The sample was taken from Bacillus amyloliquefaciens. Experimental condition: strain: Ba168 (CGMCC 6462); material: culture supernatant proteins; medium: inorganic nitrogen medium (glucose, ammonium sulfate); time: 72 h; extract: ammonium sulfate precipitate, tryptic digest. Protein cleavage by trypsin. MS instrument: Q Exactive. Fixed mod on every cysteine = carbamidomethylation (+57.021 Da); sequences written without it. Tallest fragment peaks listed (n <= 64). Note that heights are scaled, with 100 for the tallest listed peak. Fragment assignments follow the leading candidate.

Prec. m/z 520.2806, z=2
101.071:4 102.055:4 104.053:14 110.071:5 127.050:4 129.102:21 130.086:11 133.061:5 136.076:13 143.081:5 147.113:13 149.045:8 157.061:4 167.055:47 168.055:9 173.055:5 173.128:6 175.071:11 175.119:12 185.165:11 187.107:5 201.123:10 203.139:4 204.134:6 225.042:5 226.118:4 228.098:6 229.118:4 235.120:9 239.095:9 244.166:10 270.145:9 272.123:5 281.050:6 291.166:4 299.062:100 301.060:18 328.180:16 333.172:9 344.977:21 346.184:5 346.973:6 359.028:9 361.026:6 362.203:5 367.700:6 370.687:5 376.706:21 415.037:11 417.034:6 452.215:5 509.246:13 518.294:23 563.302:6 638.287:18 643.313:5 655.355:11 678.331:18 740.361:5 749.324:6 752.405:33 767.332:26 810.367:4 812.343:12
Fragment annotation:
  147.11 y1 +K
  204.13 y2 +G
  291.17 y3 +S
  362.20 y4 +A
  518.29 y6 +GV
  655.36 y7 +H
  328.18 y7 2+
  752.41 y8 +P
  376.71 y8 2+
  175.07 b2 +SS
  129.10 y1-H2O
  130.09 y1-NH3
  187.11 y2-NH3
  367.70 y8-H2O 2+
  157.06 b2-H2O
  270.15 b3-H2O
  110.07 H immonium
Putative peptide: SSLPHGVASGK
Reliability: 0.99
Chemical formula: C44H74N14O15
Calculated monoisotopic mass: 1038.5458 Da
Error: +0.8 ppm
Bonds covered: 8 of 10
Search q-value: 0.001
Order taken from the database: G6-V7
Probably co-isolated: GDVEEYNGR/2 at m/z 519.73, with b2 173.06, y1 175.12, b3 272.12, y3 346.18, y4 509.25, y5 638.29, y6 767.33